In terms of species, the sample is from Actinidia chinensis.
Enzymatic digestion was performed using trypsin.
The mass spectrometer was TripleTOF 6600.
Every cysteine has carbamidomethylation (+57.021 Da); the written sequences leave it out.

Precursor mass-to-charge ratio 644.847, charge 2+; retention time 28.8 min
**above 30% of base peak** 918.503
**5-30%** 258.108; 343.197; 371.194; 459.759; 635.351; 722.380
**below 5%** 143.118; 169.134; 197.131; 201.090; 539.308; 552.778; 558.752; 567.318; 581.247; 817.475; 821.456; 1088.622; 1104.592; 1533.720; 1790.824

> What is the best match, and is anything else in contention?
AEGIPVSPYTVR (99%)

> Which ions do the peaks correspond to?
169.134 is int(PV-CO) | 197.131 is int(PV) | 201.090 is b2 | 258.108 is b3 | 343.197 is a4 | 371.194 is b4 | 459.759 is y8++ | 567.318 is b6 | 635.351 is y5 | 722.380 is y6 | 821.456 is y7 | 918.503 is y8 | 1088.622 is y10

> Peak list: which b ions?
b2, b3, b4 and b6.